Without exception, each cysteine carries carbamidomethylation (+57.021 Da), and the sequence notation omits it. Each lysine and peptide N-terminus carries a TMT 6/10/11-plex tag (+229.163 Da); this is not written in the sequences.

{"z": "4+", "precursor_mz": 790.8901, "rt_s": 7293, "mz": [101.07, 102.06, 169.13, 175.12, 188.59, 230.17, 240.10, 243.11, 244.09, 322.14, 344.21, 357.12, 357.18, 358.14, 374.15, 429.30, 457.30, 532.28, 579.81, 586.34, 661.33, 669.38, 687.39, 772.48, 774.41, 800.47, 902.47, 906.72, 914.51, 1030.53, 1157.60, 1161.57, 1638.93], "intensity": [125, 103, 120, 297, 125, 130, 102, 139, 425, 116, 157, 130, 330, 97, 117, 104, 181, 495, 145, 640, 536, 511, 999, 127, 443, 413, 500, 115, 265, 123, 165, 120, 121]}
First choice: NIETINNEIDQLMNQMQQIETQQR, probability 99%
Monoisotopic mass: 3159.5492 Da
Intensity explained: 89%
Cleavages seen: 14 of 23
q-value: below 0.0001
Organism: Danio rerio
Interpreted peaks:
immonium Q: 101.07
immonium E: 102.06
y1: 175.12
tag ion: 230.17
internal NQ: 243.11
internal NE: 244.09
b1: 344.21
internal NEI: 357.18
internal NNE: 358.14
internal MNQ: 374.15
a2: 429.30
b2: 457.30
y4: 532.28
b3: 586.34
y5: 661.33
b4-H2O: 669.38
b4: 687.39
a5: 772.48
y6: 774.41
b5: 800.47
y7: 902.47
b6: 914.51
y8: 1030.53
b8: 1157.60
y9: 1161.57

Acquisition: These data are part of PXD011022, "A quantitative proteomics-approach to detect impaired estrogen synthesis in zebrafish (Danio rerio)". Biological source: Danio rerio. Sample conditions: material: testis; time: 21 days exposure. Protein cleavage by trypsin. The instrument used was Q Exactive.